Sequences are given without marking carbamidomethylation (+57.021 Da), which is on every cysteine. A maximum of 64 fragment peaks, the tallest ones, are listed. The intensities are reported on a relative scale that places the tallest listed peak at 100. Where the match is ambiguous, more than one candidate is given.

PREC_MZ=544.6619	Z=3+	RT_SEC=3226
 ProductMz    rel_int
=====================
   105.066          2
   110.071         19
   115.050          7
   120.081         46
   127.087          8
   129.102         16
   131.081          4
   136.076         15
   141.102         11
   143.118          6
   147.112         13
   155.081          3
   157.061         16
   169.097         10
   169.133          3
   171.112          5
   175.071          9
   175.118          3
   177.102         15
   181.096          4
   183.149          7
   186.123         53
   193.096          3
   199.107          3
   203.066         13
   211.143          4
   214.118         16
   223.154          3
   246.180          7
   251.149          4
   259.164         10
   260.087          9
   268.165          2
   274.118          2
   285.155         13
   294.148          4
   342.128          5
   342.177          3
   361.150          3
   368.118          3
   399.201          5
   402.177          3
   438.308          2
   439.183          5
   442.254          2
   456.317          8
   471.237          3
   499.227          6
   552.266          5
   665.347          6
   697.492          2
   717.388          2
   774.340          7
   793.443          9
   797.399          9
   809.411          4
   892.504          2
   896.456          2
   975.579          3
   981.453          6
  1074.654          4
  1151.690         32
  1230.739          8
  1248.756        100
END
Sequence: NVAVPPDEILKPIVK
Match confidence: very strong, 99%
PTMs: none; Explained intensity: 51%; From protein: RNA-binding protein KhpB N-terminal domain-containing protein (HMPREF9195_00322, A0AA87TH49); Location: 144-158
Marked peaks: {"1248.756": "y11", "186.123": "a2", "1151.690": "y10", "129.102": "y1-H2O", "214.118": "b2", "147.112": "y1", "285.155": "b3", "456.317": "y4", "1230.739": "y11-H2O", "183.149": "internal PI-CO", "246.180": "y2", "143.118": "internal VA-CO", "665.347": "internal PPDEIL", "171.112": "internal VA", "342.128": "internal PDE", "552.266": "internal PPDEI", "439.183": "internal PPDE", "211.143": "internal PI", "438.308": "y4-H2O", "268.165": "internal AVP", "697.492": "y6"}

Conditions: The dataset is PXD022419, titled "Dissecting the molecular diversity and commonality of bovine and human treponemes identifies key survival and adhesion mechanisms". The sample: material: cell pellet. Digested with trypsin. MS/MS acquired on Q Exactive.